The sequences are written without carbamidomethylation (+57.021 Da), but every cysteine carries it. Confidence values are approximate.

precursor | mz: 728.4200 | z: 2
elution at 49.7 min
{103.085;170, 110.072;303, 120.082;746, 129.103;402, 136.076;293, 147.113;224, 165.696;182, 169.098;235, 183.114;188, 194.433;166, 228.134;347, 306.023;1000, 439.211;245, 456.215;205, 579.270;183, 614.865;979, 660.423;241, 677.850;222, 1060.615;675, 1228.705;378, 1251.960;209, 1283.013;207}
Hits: {"LNPASAEIMLLRK": 0.90}
Chemical formula: C64H114N18O18S
Calculated monoisotopic mass: 1454.8279 Da
Mass error: -1.7 ppm
Intensity explained: 42%
Bonds covered: 4 of 12
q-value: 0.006
Source protein: Protein Hook homolog 1 (HOOK1, Q9UJC3)
Position in protein: 624-636
Neutral mass: 1454.825 Da
Order not shown by the fragments: L1-N2, P3-A4, S5-I8, M9-R12
Annotated peaks:
129.10	y1-H2O
147.11	y1
228.13	b2
614.87	y11++
660.42	y5
1060.62	y9
1228.71	y11

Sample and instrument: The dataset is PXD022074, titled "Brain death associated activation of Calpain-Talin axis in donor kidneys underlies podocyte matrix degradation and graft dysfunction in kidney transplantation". Species: Homo sapiens. The sample: run type: fraction series; material: kidney cortex biopsy, pooled; fraction: gel slice 08. Proteolysis: trypsin. Acquisition was done on Q Exactive HF.